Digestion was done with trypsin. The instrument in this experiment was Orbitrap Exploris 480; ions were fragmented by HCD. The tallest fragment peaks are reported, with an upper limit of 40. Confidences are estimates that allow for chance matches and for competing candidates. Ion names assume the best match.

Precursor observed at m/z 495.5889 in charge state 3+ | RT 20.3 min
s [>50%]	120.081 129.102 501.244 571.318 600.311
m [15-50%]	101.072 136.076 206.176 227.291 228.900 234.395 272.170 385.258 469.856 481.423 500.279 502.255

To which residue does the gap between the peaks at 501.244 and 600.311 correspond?
The interval measures 99.067 and matches valine (V), residue mass 99.068.

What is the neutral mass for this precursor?
Take the m/z, subtract 1.00728, multiply what remains by 3, and you get 1483.745 Da.

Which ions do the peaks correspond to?
b4 at 501.244, y5 at 571.318, b5 at 600.311, imm. Y at 136.076, y4 at 500.279, y3 at 385.258, y2 at 272.170, imm. Q at 101.072

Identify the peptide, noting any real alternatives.
HSYLVQDAADIPR, probability 99%